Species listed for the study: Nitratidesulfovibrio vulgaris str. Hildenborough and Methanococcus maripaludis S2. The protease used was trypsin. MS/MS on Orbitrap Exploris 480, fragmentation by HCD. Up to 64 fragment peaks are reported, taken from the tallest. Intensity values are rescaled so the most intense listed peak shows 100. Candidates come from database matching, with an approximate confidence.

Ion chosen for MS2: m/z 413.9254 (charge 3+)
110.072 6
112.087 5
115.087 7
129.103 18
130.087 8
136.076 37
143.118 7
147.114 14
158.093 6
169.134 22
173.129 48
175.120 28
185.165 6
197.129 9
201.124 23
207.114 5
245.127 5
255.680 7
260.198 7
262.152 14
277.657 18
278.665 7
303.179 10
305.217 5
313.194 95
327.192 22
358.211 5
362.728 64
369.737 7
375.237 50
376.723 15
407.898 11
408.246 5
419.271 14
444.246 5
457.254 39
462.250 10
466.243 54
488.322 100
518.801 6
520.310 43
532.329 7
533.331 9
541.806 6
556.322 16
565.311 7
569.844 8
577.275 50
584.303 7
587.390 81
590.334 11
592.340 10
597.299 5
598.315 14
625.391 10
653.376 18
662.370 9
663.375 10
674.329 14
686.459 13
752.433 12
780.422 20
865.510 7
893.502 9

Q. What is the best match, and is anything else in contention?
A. DRGKPVVLLSR
Conf.: 99%

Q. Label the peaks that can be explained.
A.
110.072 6 unassigned
112.087 5 immonium R-NH3
115.087 7 unassigned
129.103 18 unassigned
130.087 8 unassigned
136.076 37 unassigned
143.118 7 unassigned
147.114 14 unassigned
158.093 6 y(1)-NH3+
169.134 22 unassigned
173.129 48 unassigned
175.120 28 y(1)+
185.165 6 unassigned
197.129 9 unassigned
201.124 23 unassigned
207.114 5 unassigned
245.127 5 y(2)-NH3+
255.680 7 unassigned
260.198 7 unassigned
262.152 14 y(2)+
277.657 18 b(5)++
278.665 7 unassigned
303.179 10 unassigned
305.217 5 unassigned
313.194 95 unassigned
327.192 22 b(6)++
358.211 5 y(3)-NH3+
362.728 64 unassigned
369.737 7 unassigned
375.237 50 y(3)+
376.723 15 b(7)++
407.898 11 unassigned
408.246 5 p-NH3+++
419.271 14 unassigned
444.246 5 unassigned
457.254 39 b(4)+
462.250 10 unassigned
466.243 54 unassigned
488.322 100 y(4)+
518.801 6 unassigned
520.310 43 unassigned
532.329 7 unassigned
533.331 9 b(10)++
541.806 6 unassigned
556.322 16 unassigned
565.311 7 unassigned
569.844 8 unassigned
577.275 50 unassigned
584.303 7 unassigned
587.390 81 y(5)+
590.334 11 unassigned
592.340 10 unassigned
597.299 5 unassigned
598.315 14 unassigned
625.391 10 unassigned
653.376 18 b(6)+
662.370 9 unassigned
663.375 10 unassigned
674.329 14 unassigned
686.459 13 y(6)+
752.433 12 unassigned
780.422 20 unassigned
865.510 7 unassigned
893.502 9 unassigned